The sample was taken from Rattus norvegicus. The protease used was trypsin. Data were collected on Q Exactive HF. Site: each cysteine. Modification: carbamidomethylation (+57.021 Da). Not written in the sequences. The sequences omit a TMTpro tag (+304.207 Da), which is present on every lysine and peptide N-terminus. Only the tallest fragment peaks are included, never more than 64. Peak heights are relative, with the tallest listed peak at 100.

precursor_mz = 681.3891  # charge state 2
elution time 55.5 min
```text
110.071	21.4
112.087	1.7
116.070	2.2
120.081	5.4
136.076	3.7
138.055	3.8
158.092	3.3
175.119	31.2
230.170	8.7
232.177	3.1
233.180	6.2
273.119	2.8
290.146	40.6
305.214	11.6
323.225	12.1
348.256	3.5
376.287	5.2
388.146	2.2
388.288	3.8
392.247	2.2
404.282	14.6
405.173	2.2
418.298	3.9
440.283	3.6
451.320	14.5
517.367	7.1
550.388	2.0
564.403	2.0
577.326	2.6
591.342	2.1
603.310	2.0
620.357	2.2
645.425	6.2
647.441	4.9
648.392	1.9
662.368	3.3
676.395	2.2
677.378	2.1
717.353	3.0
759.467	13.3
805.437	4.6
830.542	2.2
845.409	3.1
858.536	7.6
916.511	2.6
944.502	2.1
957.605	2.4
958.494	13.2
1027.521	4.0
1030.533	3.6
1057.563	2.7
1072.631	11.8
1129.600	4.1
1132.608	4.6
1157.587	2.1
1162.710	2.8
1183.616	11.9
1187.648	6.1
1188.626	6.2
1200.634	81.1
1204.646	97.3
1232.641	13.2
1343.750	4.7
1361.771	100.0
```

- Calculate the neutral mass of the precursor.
  M = (m/z − 1.00728) × 2 = 1360.764 Da.

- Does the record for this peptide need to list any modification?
  No reportable modification.

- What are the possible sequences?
  #1 VLQNVVDDR (near certain, 99%)

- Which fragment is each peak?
  - 112.09: R-NH3 immonium
- 158.09: y1-NH3+
- 175.12: y1+
- 273.12: y2-NH3+
- 290.15: y2+
- 305.21: cleaved tag
- 376.29: a1+
- 388.15: y3-NH3+
- 404.28: b1+
- 405.17: y3+
- 517.37: b2+
- 603.31: y5+
- 645.43: b3+
- 717.35: y6+
- 759.47: b4+
- 830.54: a5+
- 845.41: y7+
- 858.54: b5+
- 957.61: b6+
- 958.49: y8+
- 1072.63: b7+
- 1187.65: b8+
- 1361.77: parent+

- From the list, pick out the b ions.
  b1, b2, b3, b4, b5, b6, b7 and b8.

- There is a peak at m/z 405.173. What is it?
  The ion y3+ accounts for m/z 405.173: the last 3 residues (DDR), charge 1+.